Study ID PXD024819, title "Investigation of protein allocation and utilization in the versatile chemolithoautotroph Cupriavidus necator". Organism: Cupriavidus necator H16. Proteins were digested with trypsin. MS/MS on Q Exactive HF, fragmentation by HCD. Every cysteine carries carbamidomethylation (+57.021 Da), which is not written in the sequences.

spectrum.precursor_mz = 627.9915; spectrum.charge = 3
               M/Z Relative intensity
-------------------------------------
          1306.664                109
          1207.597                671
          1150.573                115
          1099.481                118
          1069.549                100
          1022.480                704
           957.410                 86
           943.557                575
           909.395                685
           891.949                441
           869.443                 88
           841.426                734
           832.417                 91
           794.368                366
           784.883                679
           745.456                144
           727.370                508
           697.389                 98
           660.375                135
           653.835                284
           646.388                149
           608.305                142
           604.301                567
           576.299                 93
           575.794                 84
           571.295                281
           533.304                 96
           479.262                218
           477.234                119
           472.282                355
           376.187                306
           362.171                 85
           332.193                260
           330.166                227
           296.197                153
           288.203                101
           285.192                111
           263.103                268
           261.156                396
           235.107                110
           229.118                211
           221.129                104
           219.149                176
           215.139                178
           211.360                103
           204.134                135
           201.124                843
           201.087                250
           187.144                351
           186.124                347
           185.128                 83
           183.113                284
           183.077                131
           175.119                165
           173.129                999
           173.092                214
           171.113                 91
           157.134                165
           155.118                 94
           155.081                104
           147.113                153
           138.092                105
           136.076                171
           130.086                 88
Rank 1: VTLDFVGKIDGEEFAGGK 0.99
Modified residues: none
Elemental formula: C85H132N20O28
Monoisotopic mass: 1880.9520 Da
Explained intensity: 74%
Bond coverage: 16 of 17
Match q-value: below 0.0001
Protein match: Trigger factor (tig, Q0KBK5)
Protein positions: 176-193
Protein's organism: Cupriavidus necator
Neutral mass: 1880.953 Da
Labelled peaks: 147.11 -> y1 | 204.13 -> y2 | 261.16 -> y3 | 332.19 -> y4 | 479.26 -> y5 | 608.31 -> y6 | 794.37 -> y8 | 909.40 -> y9 | 1022.48 -> y10 | 1150.57 -> y11 | 575.79 -> y11++ | 1207.60 -> y12 | 604.30 -> y12++ | 1306.66 -> y13 | 653.84 -> y13++ | 727.37 -> y14++ | 784.88 -> y15++ | 841.43 -> y16++ | 891.95 -> y17++ | 201.12 -> b2 | 576.30 -> b5 | 130.09 -> y1-NH3 | 186.12 -> y2-H2O | 832.42 -> y16-H2O++ | 183.11 -> b2-H2O | 296.20 -> b3-H2O | 173.13 -> a2 | 187.14 -> internal TL-CO | 215.14 -> internal TL | 229.12 -> internal LD | 235.11 -> internal DF-CO | 263.10 -> internal DF | 285.19 -> internal VGK | 330.17 -> internal TLD | 362.17 -> internal DFV | 376.19 -> internal LDF | 477.23 -> internal TLDF